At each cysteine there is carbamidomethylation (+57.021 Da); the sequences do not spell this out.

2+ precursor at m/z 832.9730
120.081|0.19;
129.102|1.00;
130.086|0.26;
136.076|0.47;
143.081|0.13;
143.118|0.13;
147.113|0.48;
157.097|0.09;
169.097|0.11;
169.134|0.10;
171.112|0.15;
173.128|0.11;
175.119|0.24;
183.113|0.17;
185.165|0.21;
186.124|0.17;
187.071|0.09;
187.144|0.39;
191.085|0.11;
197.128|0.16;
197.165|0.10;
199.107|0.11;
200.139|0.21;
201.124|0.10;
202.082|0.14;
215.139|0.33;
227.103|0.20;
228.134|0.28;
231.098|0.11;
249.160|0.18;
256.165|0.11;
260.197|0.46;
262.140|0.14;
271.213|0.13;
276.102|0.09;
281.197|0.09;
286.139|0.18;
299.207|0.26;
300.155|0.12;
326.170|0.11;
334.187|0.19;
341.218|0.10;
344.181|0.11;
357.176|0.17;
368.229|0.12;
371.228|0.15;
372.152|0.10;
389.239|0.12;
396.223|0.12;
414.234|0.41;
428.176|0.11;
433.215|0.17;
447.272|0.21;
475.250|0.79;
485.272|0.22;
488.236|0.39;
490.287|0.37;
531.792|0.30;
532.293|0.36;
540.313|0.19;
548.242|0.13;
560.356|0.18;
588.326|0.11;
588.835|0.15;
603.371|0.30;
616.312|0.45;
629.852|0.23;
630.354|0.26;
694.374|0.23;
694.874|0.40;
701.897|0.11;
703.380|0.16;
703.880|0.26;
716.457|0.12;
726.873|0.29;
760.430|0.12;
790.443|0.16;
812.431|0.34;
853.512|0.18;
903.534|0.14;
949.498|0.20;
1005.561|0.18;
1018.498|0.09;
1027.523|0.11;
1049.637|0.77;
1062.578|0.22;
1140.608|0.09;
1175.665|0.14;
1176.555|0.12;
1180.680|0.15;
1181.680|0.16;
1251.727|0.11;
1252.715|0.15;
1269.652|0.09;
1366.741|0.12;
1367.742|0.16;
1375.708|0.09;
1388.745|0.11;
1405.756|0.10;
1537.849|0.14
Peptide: KGIDAMPVHIITELK (very strong)
PTMs: none
Precursor mass error: -1.0 ppm
Explained intensity: 64%
Backbone bonds with an ion: 12 of 14
Protein: Bifunctional glucose-6-phosphate/mannose-6-phosphate isomerase C-terminal domain-containing protein (COPRO5265_1302, B5YA06)
Neutral mass: 1663.931 Da
Fragment assignments: [(129.102, "y1-18"), (475.250, "b9^2"), (1049.637, "y9"), (147.113, "y1"), (260.197, "y2"), (616.312, "b6"), (414.234, "b4"), (187.144, "internal IT-28"), (490.287, "y4"), (532.293, "b10^2 isotope"), (812.431, "b8"), (215.139, "internal IT"), (531.792, "b10^2"), (603.371, "y5"), (630.354, "b12-18^2 isotope"), (703.880, "b13^2 isotope"), (299.207, "b3"), (130.086, "y1-17"), (694.374, "b13-18^2"), (629.852, "b12-18^2"), (485.272, "b5"), (1062.578, "b10"), (447.272, "internal PVHI"), (949.498, "b9"), (334.187, "internal PVH"), (853.512, "y7"), (286.139, "internal GID"), (560.356, "internal PVHII"), (186.124, "b2"), (357.176, "internal GIDA"), (1181.680, "y10 isotope"), (703.380, "b13^2"), (197.128, "internal PV"), (1367.742, "y12 isotope"), (371.228, "y3-18"), (1180.680, "y10"), (171.112, "internal GI"), (1175.665, "b11"), (271.213, "a3"), (143.118, "internal GI-28"), (1366.741, "y12"), (396.223, "b4-18"), (300.155, "internal IDA"), (389.239, "y3"), (716.457, "y6"), (169.097, "b2-17"), (344.181, "internal ITE"), (231.098, "internal TE"), (326.170, "internal ITE-18"), (1405.756, "b13"), (169.134, "internal PV-28"), (281.197, "b3-18"), (187.071, "internal DA")]

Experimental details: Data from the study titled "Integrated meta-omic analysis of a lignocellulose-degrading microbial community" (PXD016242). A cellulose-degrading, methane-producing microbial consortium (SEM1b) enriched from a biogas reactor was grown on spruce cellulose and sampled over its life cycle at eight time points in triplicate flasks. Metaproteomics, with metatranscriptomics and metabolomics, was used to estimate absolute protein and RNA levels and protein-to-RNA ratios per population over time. Sample details: organism: SEM1b microbial consortium (Ruminiclostridium thermocellum, Coprothermobacter proteolyticus, Methanothermobacter thermautotrophicus and others); material: cells from culture; medium: spruce cellulose medium; time: 13 h. Proteins were cut into peptides with trypsin. Instrument: Q Exactive, HCD.